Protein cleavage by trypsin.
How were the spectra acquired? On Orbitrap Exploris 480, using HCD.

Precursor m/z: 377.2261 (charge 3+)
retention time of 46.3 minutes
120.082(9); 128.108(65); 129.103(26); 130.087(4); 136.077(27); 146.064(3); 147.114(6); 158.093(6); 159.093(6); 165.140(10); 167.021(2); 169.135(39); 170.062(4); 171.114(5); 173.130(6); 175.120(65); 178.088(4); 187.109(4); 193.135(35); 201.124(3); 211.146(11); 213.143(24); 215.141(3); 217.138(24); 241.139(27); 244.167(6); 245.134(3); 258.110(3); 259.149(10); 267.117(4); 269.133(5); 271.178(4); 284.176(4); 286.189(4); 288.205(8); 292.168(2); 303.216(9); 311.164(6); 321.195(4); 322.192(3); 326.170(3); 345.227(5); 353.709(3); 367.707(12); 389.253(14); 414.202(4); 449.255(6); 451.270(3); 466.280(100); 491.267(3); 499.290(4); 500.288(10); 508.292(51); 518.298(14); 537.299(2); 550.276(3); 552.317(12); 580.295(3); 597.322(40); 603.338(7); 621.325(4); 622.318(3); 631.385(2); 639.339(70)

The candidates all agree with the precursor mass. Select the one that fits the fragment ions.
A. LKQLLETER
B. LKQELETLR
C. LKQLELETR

Pick B, LKQELETLR.

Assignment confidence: 99%
Explained peaks: 158.09 (y1-NH3) | 175.12 (y1) | 271.18 (y2-NH3) | 288.21 (y2) | 389.25 (y3) | 499.29 (b4) | 500.29 (y4-H2O) | 518.30 (y4) | 631.39 (y5)